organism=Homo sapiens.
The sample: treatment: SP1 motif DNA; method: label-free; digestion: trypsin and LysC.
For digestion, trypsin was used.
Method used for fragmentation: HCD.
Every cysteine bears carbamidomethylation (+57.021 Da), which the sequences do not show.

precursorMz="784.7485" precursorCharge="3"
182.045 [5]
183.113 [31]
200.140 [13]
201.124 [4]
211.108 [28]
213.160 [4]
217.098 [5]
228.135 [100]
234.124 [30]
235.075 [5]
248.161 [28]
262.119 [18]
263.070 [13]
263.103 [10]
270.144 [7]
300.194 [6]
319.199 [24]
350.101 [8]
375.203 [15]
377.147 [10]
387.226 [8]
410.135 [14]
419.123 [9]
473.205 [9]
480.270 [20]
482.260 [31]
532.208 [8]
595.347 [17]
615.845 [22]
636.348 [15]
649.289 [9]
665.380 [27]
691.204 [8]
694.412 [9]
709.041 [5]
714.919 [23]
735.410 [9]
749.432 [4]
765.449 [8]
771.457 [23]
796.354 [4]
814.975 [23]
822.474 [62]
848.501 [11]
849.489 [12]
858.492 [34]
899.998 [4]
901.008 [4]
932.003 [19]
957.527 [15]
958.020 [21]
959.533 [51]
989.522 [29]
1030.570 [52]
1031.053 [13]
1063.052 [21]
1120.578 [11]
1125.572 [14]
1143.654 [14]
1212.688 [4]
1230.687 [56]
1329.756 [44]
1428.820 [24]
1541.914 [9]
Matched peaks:
- 248.161: y2 +TK
- 319.199: y3 +A
- 482.260: y4 +Y
- 595.347: y5 +I
- 694.412: y6 +V
- 765.449: y7 +A
- 822.474: y8 +G
- 959.533: y9 +H
- 480.270: y9^2+
- 1030.570: y10 +A
- 1143.654: y11 +L
- 1230.687: y12 +S
- 615.845: y12^2+
- 1329.756: y13 +V
- 665.380: y13^2+
- 1428.820: y14 +V
- 714.919: y14^2+
- 1541.914: y15 +L
- 771.457: y15^2+
- 814.975: y16^2+ +S
- 858.492: y17^2+ +S
- 932.003: y18^2+ +M[Oxidation]
- 989.522: y19^2+ +D
- 1063.052: y20^2+ +F
- 709.041: y20^3+
- 228.135: b2 +IN
- 375.203: b3 +F
- 849.489: y17-18^2+
- 957.527: y19-64^2+
- 1031.053: y20-64^2+
- 211.108: b2-17
- 473.205: b4-17
- 200.140: a2
- 183.113: internal-SL-18
- 201.124: internal-SL
- 213.160: internal-LV
- 234.124: internal-NF-28
- 235.075: internal-M[Oxidation]S
- 262.119: internal-NF
- 263.070: internal-DM[Oxidation]
- 263.103: internal-FD
- 300.194: internal-SLV
- 350.101: internal-DM[Oxidation]S
- 377.147: internal-NFD
- 387.226: internal-SSLV
- 958.020: y19-64^2+ iso1
Peptide candidates: {"INFDM[Oxidation]SSLVVSLAHGAVIYATK": "99%"}
PTMs: oxidation on M5 | Chemical formula: C106H170N26O32S | Theoretical neutral mass: 2351.2195 Da | Matched intensity: 88% | Bonds covered: 19 of 21